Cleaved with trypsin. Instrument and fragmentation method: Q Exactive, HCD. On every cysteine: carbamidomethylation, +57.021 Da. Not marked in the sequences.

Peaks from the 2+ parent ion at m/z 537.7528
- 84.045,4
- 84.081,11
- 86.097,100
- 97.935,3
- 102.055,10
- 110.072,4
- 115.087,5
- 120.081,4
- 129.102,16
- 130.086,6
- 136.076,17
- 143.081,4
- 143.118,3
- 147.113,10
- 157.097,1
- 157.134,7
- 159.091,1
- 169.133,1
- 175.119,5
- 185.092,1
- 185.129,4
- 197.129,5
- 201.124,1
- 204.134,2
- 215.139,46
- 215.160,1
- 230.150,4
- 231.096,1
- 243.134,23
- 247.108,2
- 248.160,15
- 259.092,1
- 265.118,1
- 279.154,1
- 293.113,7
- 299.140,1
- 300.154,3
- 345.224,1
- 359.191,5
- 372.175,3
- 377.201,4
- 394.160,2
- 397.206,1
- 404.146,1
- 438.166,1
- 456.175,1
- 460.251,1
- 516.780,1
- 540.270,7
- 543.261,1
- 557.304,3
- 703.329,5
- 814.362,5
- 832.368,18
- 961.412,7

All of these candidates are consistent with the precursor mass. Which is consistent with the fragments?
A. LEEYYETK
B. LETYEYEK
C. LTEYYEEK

Pick A, LEEYYETK. The counts of b and y ions that match are 9 for A, 4 for B and 3 for C.

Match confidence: high
Explained peaks:
86.10: imm L/I
215.14: a2+
243.13: b2+
832.37: y6+
136.08: imm Y
129.10: y1-H2O+
248.16: y2+
84.08: imm K-NH3
102.06: imm E
147.11: y1+
961.41: y7+
293.11: internal EY
540.27: y4+
130.09: y1-NH3+
814.36: y6-H2O+
703.33: y5+
359.19: y3-H2O+
377.20: y3+
230.15: y2-H2O+
84.05: imm E-H2O
372.18: b3+
394.16: internal YET
265.12: internal EY-CO
438.17: internal EYY-H2O
231.10: internal ET
259.09: internal EE
456.18: internal EYY